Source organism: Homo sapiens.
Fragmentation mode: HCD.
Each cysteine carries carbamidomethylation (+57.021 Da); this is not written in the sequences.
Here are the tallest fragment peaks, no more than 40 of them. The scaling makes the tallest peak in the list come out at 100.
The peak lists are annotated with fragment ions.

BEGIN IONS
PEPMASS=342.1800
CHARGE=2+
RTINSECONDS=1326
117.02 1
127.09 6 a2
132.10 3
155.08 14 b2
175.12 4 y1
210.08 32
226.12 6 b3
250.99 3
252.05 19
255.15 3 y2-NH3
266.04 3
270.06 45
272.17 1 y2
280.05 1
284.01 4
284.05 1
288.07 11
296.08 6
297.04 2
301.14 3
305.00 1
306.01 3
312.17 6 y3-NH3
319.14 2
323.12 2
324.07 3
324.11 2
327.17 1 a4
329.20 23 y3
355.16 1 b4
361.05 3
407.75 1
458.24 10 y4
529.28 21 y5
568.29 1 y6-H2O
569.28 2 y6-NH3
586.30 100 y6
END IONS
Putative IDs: {"PGAEGPR": "99%"}
PTMs: none | Chemical formula: C28H46N10O10 | Precursor error: +8.2 ppm | Matched intensity: 57% | Bonds covered: 6 of 6 | Precursor neutral mass: 682.345 Da | Stretches of unproven order: none